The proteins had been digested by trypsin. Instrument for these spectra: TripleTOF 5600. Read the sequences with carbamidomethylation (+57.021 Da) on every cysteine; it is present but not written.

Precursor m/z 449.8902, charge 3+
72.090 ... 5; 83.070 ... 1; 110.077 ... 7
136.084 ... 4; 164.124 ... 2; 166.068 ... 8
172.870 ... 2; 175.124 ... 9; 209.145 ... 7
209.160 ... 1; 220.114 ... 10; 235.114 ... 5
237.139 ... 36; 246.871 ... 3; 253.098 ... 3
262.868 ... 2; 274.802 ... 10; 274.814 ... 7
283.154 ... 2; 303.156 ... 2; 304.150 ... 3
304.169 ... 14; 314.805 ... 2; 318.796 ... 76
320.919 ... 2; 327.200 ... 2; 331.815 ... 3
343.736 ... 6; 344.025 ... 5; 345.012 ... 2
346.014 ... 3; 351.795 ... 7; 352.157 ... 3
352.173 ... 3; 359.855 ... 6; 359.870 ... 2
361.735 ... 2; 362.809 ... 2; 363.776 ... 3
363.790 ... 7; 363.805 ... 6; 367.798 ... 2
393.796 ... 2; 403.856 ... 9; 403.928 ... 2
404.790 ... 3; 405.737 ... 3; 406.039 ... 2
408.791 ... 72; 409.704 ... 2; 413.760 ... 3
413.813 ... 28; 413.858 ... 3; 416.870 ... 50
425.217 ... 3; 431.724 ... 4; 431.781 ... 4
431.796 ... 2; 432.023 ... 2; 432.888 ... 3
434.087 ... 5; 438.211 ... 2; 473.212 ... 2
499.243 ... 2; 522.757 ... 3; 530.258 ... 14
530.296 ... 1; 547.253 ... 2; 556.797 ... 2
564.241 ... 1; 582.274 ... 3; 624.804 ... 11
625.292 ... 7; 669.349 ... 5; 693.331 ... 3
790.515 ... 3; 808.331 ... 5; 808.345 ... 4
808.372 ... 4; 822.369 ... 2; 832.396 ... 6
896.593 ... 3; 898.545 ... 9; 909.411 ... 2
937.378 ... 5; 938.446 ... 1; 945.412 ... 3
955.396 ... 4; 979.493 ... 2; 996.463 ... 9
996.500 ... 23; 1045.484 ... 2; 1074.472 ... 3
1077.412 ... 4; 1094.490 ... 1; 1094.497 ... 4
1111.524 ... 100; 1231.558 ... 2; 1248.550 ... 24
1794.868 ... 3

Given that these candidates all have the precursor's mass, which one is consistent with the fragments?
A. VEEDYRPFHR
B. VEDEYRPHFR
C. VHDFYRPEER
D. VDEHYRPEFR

C fits best.

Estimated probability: 0.99
Peak assignments:
175.124 y1
209.145 a2
237.139 b2
304.169 y2
352.157 b3
409.704 b6++
416.870 y9+++
425.217 y6++
499.243 b4
522.757 b8++
530.258 y4
547.253 y8-H2O++
582.274 int. DFYR
624.804 y9++
669.349 y5-NH3
832.396 y6-NH3
979.493 y7-NH3
996.500 y7
1094.490 y8-NH3
1111.524 y8
1231.558 y9-NH3
1248.550 y9